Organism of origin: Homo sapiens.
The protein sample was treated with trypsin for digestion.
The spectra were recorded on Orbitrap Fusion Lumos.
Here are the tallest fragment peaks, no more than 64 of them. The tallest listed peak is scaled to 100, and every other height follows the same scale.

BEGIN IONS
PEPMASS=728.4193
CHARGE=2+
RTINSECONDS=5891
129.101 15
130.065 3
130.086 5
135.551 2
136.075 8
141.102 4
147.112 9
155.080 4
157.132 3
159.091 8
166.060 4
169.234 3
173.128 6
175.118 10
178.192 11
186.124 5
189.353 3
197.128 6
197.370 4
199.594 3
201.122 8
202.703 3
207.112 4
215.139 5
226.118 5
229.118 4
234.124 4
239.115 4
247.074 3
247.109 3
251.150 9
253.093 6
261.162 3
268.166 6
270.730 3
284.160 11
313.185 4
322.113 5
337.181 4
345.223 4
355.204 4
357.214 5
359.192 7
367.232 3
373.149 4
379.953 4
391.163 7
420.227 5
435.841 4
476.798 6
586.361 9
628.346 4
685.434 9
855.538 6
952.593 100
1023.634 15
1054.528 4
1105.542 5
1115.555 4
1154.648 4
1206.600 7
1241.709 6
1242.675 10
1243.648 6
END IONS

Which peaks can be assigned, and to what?
175.118,y1
345.223,y3
586.361,y5
685.434,y6
855.538,y8
952.593,y9
476.798,y9++
1023.634,y10
1241.709,y12
215.139,b2
197.128,b2-H2O
284.160,b3-H2O
155.080,PG internal
226.118,APG internal
268.166,PGL internal
313.185,IQA internal
367.232,PGLV internal
391.163,TSMA internal

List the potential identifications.
1) LTSMAPGLVIQAVR (99%)

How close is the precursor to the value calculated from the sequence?
The theoretical value, m/z 728.4212, yields a relative error of -2.7 ppm.

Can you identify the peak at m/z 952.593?
The annotation at m/z 952.593 is y9, which stands for the last 9 residues (PGLVIQAVR), charge 1+.